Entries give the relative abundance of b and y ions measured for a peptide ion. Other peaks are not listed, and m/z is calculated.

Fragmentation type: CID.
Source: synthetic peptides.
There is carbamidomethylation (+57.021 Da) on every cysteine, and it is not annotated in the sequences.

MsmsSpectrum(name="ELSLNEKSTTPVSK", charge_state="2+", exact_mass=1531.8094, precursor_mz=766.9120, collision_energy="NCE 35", mz=np.array([645.849, 430.266, 719.393, 702.391, 847.488, 1090.574, 1103.558, 602.333, 976.531, 545.791, 632.361, 234.145, 531.314, 1299.679, 1290.690, 686.336, 1002.510, 1386.711, 693.859, 901.463, 1203.658, 557.293, 814.430, 330.166, 650.343, 333.213, 407.719, 443.250, 243.134, 488.769, 600.809, 1200.611, 424.248, 451.235]), intensity=np.array([100, 72, 58, 45, 43, 40, 30, 24, 24, 16, 16, 14, 14, 13, 11, 9, 8, 8, 6, 6, 6, 5, 5, 4, 4, 3, 3, 3, 2, 2, 2, 2, 1, 1]), assignment=["y12++", "y4", "y7", "y13++", "y8", "y10", "b10", "y11++", "y9", "y10++", "y6", "y2", "y5", "b12", "y12", "b6", "b9", "b13", "b13++", "b8", "y11", "b5", "b7", "b3", "b12++", "y3", "b7++", "b4", "b2", "y9++", "b11++", "b11", "y8++", "b8++"])

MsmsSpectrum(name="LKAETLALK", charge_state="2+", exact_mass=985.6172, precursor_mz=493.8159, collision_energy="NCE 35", mz=np.array([745.445, 840.519, 727.435, 545.366, 674.408, 260.197, 242.186, 331.234, 444.318, 656.398, 147.113, 442.266, 313.223, 437.274, 543.314]), intensity=np.array([100, 23, 17, 13, 13, 10, 8, 6, 6, 6, 4, 4, 3, 3, 1]), assignment=["y7", "b8", "b7", "y5", "y6", "y2", "b2", "y3", "y4", "b6", "y1", "b4", "b3", "y8++", "b5"])

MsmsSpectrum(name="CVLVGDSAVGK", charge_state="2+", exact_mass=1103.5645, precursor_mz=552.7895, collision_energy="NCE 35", mz=np.array([633.320, 845.473, 732.389, 373.190, 260.106, 472.259, 374.240, 901.445, 576.299, 461.272, 204.134, 529.280, 802.376, 303.203, 644.307, 423.240, 731.339, 958.466]), intensity=np.array([100, 95, 65, 55, 39, 34, 9, 9, 8, 7, 5, 4, 4, 3, 3, 2, 1, 1]), assignment=["y7", "y9", "y8", "b3", "b2", "b4", "y4", "b9", "y6", "y5", "y2", "b5", "b8", "y3", "b6", "y9++", "b7", "b10"])

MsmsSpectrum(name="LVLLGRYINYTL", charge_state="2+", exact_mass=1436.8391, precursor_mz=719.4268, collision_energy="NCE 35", mz=np.array([653.880, 928.598, 662.885, 1205.704, 1042.641, 603.356, 613.351, 999.526, 510.256, 396.213, 652.450, 233.150, 815.514, 1225.694, 326.244, 1112.610, 623.340, 439.328, 521.824, 786.403, 500.267, 942.504, 213.160, 326.729, 496.349, 556.809, 1306.752]), intensity=np.array([100, 76, 58, 44, 42, 39, 33, 29, 18, 12, 12, 10, 10, 10, 9, 9, 8, 6, 5, 5, 4, 4, 3, 2, 2, 2, 2]), assignment=["b11++", "b8", "y11++", "b10", "b9", "b10++", "y10++", "y8", "y4", "y3", "b6", "y2", "b7", "y10", "b3", "y9", "y5", "b4", "b9++", "y6", "y8++", "y7", "b2", "b6++", "b5", "y9++", "b11"])

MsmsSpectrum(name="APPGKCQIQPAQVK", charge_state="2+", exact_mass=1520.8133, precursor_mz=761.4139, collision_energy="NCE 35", mz=np.array([725.895, 677.369, 542.330, 980.498, 1353.731, 1071.562, 739.356, 688.361, 852.440, 1256.678, 638.827, 670.388, 451.266, 628.843, 783.472, 611.297, 1276.647, 600.332, 911.531, 1148.588, 1375.715, 374.240, 539.279, 1199.656, 246.181, 323.171, 536.284, 574.798, 1077.551, 445.277, 490.753]), intensity=np.array([100, 95, 66, 55, 52, 37, 31, 24, 21, 21, 14, 13, 11, 9, 9, 8, 8, 7, 7, 4, 4, 3, 3, 3, 2, 2, 2, 2, 2, 1, 1]), assignment=["y13++", "y12++", "y5", "b9", "y12", "y9", "b7", "b13++", "b8", "y11", "b12++", "y6", "b5", "y11++", "y7", "b6", "b12", "y10++", "y8", "b11", "b13", "y3", "b10++", "y10", "y2", "b4", "y9++", "b11++", "b10", "y4", "b9++"])

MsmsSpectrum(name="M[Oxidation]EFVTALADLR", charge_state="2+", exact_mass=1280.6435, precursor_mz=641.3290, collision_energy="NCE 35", mz=np.array([759.436, 858.504, 624.270, 424.154, 523.222, 1005.573, 658.388, 474.267, 587.351, 288.203, 808.391, 403.230, 277.085, 567.811, 994.455, 695.307, 879.428, 429.756, 503.290, 1107.539, 380.222]), intensity=np.array([100, 58, 53, 43, 38, 38, 36, 34, 34, 23, 21, 19, 17, 15, 15, 13, 13, 4, 4, 4, 2]), assignment=["y7", "y8", "b5", "b3", "b4", "y9", "y6", "y4", "y5", "y2", "b7", "y3", "b2", "y10++", "b9", "b6", "b8", "y8++", "y9++", "b10", "y7++"])

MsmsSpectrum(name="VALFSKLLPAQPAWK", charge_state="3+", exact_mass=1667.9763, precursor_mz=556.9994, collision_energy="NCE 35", mz=np.array([749.943, 399.219, 693.401, 797.430, 872.560, 619.866, 501.282, 759.476, 785.461, 436.784, 284.197, 584.858, 171.113, 629.341, 431.265, 520.829, 576.350, 700.378, 380.242, 455.761, 485.310, 761.943, 518.297, 646.392]), intensity=np.array([100, 49, 49, 43, 28, 16, 15, 15, 12, 11, 5, 5, 4, 4, 3, 3, 3, 3, 2, 2, 2, 2, 1, 1]), assignment=["y13++", "y7++", "y12++", "y7", "b8", "y11++", "y4", "b7", "y14++", "b8++", "b3", "b11++", "b2", "y5", "b4", "b10++", "y10++", "y6", "b7++", "y8++", "b9++", "b14++", "b5", "b6"])

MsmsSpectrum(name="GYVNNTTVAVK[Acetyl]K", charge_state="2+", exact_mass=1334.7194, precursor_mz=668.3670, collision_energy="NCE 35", mz=np.array([487.324, 1016.573, 317.218, 558.325, 1189.621, 687.440, 788.488, 1019.516, 902.531, 849.410, 586.392, 649.294, 416.287, 639.856, 320.160, 920.447, 548.246, 221.092, 1115.642, 451.769, 508.790, 434.203, 595.314, 344.224, 750.342, 394.747]), intensity=np.array([100, 64, 57, 52, 40, 39, 36, 34, 33, 32, 31, 31, 30, 24, 15, 14, 13, 11, 10, 7, 6, 5, 5, 2, 2, 1]), assignment=["y4", "y9", "y2", "y10++", "b11", "y6", "y7", "b10", "y8", "b8", "y5", "b6", "y3", "y11++", "b3", "b9", "b5", "b2", "y10", "y8++", "y9++", "b4", "b11++", "y6++", "b7", "y7++"])

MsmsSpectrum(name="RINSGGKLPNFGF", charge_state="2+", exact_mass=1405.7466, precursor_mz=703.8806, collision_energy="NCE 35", mz=np.array([826.489, 581.272, 713.405, 592.830, 694.356, 585.310, 519.296, 621.341, 528.289, 1037.585, 370.176, 384.235, 462.275, 471.267, 923.542, 413.748, 440.240, 484.219, 822.451, 879.472, 936.494, 1023.526]), intensity=np.array([100, 56, 24, 11, 11, 10, 7, 7, 6, 4, 3, 3, 3, 3, 3, 2, 2, 1, 1, 1, 1, 1]), assignment=["b8", "y5", "b7", "b11++", "y6", "b6", "b10++", "b12++", "b5", "b10", "y3", "b3", "b9++", "b4", "b9", "b8++", "y8++", "y4", "y7", "y8", "y9", "y10"])

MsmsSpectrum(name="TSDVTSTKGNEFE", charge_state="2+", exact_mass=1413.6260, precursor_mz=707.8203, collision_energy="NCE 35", mz=np.array([1012.458, 1120.512, 634.294, 911.411, 295.129, 824.378, 403.182, 560.759, 304.114, 504.230, 820.405, 595.236, 723.331, 1267.580, 591.262, 991.469, 1226.554, 692.310, 1111.527, 556.267, 613.780, 657.296, 877.426, 439.217, 538.214, 424.171, 456.209, 496.238, 506.733, 412.693]), intensity=np.array([100, 90, 71, 68, 37, 31, 29, 26, 24, 20, 18, 17, 17, 16, 14, 14, 13, 9, 9, 7, 6, 6, 5, 4, 4, 3, 2, 2, 2, 1]), assignment=["y9", "b11", "b12++", "y8", "y2", "y7", "b4", "b11++", "b3", "b5", "b8", "y5", "y6", "b12", "b6", "b10", "y11", "b7", "y10", "y10++", "y11++", "y12++", "b9", "b9++", "y4", "y3", "y8++", "b10++", "y9++", "y7++"])